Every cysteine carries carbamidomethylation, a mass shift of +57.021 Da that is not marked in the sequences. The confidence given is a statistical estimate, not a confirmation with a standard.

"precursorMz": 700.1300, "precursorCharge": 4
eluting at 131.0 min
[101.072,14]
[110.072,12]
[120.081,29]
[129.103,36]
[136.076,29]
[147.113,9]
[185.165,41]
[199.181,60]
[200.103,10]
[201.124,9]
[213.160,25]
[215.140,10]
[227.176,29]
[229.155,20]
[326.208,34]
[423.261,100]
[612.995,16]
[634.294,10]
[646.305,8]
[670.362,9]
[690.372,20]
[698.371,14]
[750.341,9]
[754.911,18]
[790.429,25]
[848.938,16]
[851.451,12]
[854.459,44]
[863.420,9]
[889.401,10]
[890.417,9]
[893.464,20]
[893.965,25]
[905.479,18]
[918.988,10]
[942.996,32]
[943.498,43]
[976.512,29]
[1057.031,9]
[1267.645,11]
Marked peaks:
  229.155 y2 +PL
  326.208 y3 +P
  423.261 y4 +P
  698.371 y12 2+
  754.911 y13 2+ +L
  790.429 y14 2+ +A
  854.459 y16 2+ +GA
  227.176 b2 +LL
  976.512 b8
  199.181 a2
  200.103 int. GAA
  215.140 int. TI
  101.072 Q immonium
  110.072 H immonium
  136.076 Y immonium
Candidate peptides:
#1 LLQTKNYDIGAALDTIQYSKHPPPL selected as M+1 (probable)
Modifications: none
Protein: Sequestosome-1 (SQSTM1, Q13501)
Species: Homo sapiens

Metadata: Taxon: Homo sapiens. The study develops serial RNA interactome capture (serIC), repeated oligo-dT purification of UV-crosslinked poly(A) RNA-protein complexes, and applies it to nuclei of proliferating K562 cells to define the nuclear RNA-binding proteome. UV-crosslinked samples are compared with non-crosslinked controls across several replicate experiments. Whole proteomes of nuclear and cytoplasmic fractions are also measured for protein abundance. The sample: strain: K562; material: cytoplasmic fraction; extract: total protein; method: nanoLC-MS/MS Q Exactive Plus, data-dependent. Spectra were acquired by HCD fragmentation.